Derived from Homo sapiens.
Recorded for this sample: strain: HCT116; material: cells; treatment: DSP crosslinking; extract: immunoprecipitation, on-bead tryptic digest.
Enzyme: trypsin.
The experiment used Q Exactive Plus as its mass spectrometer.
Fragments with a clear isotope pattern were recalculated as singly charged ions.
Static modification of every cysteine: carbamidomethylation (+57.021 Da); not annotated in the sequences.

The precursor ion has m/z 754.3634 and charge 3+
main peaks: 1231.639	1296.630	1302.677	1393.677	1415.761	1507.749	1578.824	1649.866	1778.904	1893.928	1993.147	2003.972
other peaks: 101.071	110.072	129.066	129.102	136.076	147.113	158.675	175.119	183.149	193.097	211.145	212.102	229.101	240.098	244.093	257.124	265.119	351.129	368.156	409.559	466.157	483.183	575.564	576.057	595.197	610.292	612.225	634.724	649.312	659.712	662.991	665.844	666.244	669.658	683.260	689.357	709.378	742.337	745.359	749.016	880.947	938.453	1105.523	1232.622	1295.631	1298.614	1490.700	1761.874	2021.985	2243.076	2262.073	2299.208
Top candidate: [-17.0265]-QQQDEAYLASLRADQEKER
Probability correct: 99%
Also possible: none in contention
Error: -1.6 ppm
Share of listed intensity explained: 61%
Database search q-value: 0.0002
Source protein: FAS-associated factor 2 (FAF2, Q96CS3)
Protein positions: 291-309
Taxon: Homo sapiens
Fragment annotation: 101.071 -> imm(Q); 136.076 -> imm(Y); 175.119 -> y1; 212.102 -> a2; 240.098 -> b2; 244.093 -> int. QD; 257.124 -> int. QQ; 351.129 -> b3-17; 368.156 -> b3; 466.157 -> b4-17; 483.183 -> b4; 595.197 -> b5-17; 612.225 -> b5; 683.260 -> b6; 689.357 -> y5; 880.947 -> y15-18(2+); 1231.639 -> y10; 1302.677 -> y11; 1415.761 -> y12; 1578.824 -> y13; 1649.866 -> y14; 1761.874 -> y15-17; 1778.904 -> y15; 1893.928 -> y16; 2003.972 -> y17-18; 2021.985 -> y17